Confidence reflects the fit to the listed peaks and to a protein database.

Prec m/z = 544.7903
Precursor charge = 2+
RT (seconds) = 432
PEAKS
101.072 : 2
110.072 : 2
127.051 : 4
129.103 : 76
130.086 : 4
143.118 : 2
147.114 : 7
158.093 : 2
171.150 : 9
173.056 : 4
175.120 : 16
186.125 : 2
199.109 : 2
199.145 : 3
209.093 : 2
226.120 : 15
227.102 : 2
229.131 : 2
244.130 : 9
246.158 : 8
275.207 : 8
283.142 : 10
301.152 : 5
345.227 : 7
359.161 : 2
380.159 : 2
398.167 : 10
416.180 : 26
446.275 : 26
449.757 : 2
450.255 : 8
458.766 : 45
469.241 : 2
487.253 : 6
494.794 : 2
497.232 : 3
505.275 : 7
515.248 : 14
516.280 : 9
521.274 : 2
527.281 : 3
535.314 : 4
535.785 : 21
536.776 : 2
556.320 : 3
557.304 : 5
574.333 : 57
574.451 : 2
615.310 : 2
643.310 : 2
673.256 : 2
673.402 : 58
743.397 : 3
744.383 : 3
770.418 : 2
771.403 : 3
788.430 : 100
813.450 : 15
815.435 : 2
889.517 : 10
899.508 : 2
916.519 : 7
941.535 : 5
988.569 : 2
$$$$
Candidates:
* GDKDVQTVAR - 99%
Mods: none
Chemical formula: C44H77N15O17
Theoretical neutral mass: 1087.5622 Da
Precursor error: +3.5 ppm
Matched intensity: 69%
Bonds covered: 9 of 9
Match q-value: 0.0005
Protein: Tryptophan synthase beta chain (trpB, A0A1M6HGP1)
Residues: 381-390
Explained peaks:
788.430: y7
673.402: y6
574.333: y5
458.766: y8++
416.180: b4
446.275: y4
535.785: precursor-H2O++
175.120: y1
515.248: b5
283.142: b3-H2O
398.167: b4-H2O
244.130: internal DK
516.280: y9++
450.255: y8-NH3++
246.158: y2
345.227: y3
916.519: y8
487.253: a5
557.304: y5-NH3
301.152: b3
173.056: b2
556.320: y5-H2O
771.403: y7-NH3
229.131: y2-NH3
158.093: y1-NH3
359.161: internal DKD
449.757: y8-H2O++
770.418: y7-H2O
615.310: a6
643.310: b6
101.072: imm Q

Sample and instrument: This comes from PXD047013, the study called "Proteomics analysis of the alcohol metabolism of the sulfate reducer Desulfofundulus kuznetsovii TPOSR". The sample analysed here came from Desulfofundulus sp. TPOSR. Sample details: strain: TPOSR (DSM 110707); genome: GCF_011393055.1; material: cells; treatment: methanol (20 mM) as electron donor; time: mid-exponential phase. Digest: trypsin. Instrument: Orbitrap Exploris 480, HCD.